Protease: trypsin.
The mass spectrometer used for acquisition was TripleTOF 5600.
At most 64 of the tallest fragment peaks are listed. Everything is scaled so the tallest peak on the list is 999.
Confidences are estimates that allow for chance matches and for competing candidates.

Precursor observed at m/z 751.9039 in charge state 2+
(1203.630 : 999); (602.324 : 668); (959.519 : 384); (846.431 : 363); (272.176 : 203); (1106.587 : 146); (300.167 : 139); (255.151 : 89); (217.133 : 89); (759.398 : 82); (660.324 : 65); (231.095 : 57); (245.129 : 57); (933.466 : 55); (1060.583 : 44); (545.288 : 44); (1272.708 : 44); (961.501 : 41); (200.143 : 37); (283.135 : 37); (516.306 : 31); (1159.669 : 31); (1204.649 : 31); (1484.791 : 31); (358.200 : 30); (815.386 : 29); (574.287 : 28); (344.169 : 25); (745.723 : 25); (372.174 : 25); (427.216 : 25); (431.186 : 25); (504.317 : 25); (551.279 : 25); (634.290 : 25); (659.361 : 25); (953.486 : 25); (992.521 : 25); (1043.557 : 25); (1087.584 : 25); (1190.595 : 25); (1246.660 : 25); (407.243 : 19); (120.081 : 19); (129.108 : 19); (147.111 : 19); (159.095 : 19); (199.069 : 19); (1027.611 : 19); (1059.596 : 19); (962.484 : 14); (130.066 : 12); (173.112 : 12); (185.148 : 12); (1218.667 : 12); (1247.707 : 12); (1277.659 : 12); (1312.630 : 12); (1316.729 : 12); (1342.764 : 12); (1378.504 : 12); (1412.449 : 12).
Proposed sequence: WLPFLSVDQLER
Conf.: very high, 99%
Monoisotopic mass: 1501.7929 Da
Explained intensity: 72%
Cleavages seen: 7 of 11
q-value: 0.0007
Precursor neutral mass: 1501.793 Da
Order not shown by the fragments: D8-R12
Interpreted peaks: {"y5": 660.324, "y6": 759.398, "y7": 846.431, "y8": 959.519, "y9": 1106.587, "y10": 1203.630, "y10 2+": 602.324, "y11": 1316.729, "b2": 300.167, "y9-NH3 2+": 545.288, "a2": 272.176, "int PF-CO": 217.133, "int PF": 245.129, "immonium F": 120.081}